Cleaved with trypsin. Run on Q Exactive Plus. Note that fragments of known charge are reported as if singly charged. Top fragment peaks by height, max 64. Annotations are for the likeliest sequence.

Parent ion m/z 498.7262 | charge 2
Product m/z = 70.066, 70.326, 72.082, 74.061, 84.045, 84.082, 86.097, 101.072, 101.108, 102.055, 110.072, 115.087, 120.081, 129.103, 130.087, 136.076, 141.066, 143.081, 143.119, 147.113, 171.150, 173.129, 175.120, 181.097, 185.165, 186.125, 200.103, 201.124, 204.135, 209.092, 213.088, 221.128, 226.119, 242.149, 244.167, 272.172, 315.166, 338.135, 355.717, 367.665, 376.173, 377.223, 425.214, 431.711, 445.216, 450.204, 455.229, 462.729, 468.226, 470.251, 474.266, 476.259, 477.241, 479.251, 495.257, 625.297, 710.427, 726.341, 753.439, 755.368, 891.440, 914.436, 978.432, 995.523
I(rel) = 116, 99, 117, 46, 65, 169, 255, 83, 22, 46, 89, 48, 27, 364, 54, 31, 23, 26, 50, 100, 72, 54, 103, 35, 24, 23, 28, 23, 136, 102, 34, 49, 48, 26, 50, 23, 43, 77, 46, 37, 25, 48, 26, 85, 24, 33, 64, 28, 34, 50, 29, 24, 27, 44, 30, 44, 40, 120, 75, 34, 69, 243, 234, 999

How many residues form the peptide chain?
Peptide length = 8 residues.

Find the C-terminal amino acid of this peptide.
It is lysine (K).

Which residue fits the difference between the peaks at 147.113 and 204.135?
Taking the difference yields 57.022, in agreement with glycine (G), residue mass 57.021.

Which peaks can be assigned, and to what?
y1 +K at 147.113, y2 +G at 204.135, y4 +YQ at 495.257, b2 +QP at 226.119, y1-18 at 129.103, y1-17 at 130.087, y2-18 at 186.125, y3-17 at 315.166, b2-17 at 209.092, b3-17 at 338.135, a1 at 101.072, immonium P at 70.066, immonium E-18 at 84.045, immonium K-17 at 84.082, immonium K at 101.108, immonium E at 102.055, immonium Y at 136.076

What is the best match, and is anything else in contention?
QPEM[Oxidation]YQGK
Est. probability: 98%

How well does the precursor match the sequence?
Against the calculated m/z of 498.7264, the error is -0.4 ppm.

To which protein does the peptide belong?
Aspartate aminotransferase family protein (DN595_09165, A0AB37VIW8), residues 35 to 42; number of other genes with the same peptide: 9.

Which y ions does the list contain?
y1, y2 and y4.